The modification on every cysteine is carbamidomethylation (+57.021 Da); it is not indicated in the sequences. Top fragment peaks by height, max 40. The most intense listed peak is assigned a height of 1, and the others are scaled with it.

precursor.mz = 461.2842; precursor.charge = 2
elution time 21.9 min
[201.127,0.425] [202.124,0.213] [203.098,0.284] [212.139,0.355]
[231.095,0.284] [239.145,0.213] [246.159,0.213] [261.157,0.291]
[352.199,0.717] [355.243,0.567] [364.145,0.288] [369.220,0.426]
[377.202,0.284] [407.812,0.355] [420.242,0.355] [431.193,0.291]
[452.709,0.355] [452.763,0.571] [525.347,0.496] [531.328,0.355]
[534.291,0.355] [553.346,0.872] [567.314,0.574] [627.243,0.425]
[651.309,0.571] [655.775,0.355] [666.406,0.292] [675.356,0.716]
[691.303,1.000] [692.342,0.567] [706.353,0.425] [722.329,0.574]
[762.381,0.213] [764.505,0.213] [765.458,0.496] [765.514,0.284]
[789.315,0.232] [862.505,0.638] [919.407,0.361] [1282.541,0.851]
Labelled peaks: 369.220: y3 +PPR, 567.314: y5 +PT, 666.406: y6 +V, 765.458: y7 +V, 355.243: b3 +RVV, 553.346: b5 +PT, 352.199: y3-NH3, 239.145: b2-NH3, 525.347: a5, 452.763: prec-NH3^2
Proposed sequence: RVVPTPPR 0.95
Molecular formula: C41H72N14O10
Calculated mass: 920.5556 Da
Intensity explained: 30%
Bond coverage: 4 of 7

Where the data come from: The sample analysed here came from Oncorhynchus mykiss. The sample: material: posterior intestinal mucosa; treatment: Yersinia ruckeri biotype 2 (A7959-11) bath exposure; time: 3 days post exposure; extract: FASP tryptic digest. Peptides were generated by digestion with trypsin. Source instrument: TripleTOF 5600.